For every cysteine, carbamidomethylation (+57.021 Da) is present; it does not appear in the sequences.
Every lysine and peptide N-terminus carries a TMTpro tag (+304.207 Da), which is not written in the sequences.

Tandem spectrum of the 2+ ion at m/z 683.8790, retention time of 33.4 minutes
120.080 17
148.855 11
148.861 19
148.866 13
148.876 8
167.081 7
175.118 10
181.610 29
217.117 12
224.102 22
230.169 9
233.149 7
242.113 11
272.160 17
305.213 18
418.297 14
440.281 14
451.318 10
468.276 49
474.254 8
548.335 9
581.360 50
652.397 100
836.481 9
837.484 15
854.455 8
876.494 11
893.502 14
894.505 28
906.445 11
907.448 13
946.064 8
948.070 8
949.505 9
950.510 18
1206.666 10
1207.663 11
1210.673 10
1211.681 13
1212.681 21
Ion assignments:
ion	m/z
internal PSG-18	224.102
y2	233.149
internal PSG	242.113
y3-18	272.160
intact tag	305.213
a1	440.281
b1	468.276
y5	474.254
b2	581.360
b3	652.397
b5	836.481
b6	893.502
Top candidate: YLAPSGPSGTL
Reliability: confident, 99%
Modifications: only the fixed ones | Elemental formula: C56[13C]7H100N12[15N]2O19 | Calculated monoisotopic mass: 1365.7465 Da | Explained intensity: 47% | Bonds covered: 6 of 10 | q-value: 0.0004 | Protein match: Fascin (FSCN1, Q16658) | Residues: 230-240 | Cleavage: one end was not made by the enzyme | Order taken from the database: P4-S5, P7-G9, T10-L11

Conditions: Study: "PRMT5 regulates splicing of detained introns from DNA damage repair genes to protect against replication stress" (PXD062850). Source organism: Homo sapiens. Conditions of this sample: material: Merkel cell carcinoma cells. The protease here was trypsin. Peptides were fragmented with HCD and the spectra were recorded on Orbitrap Eclipse.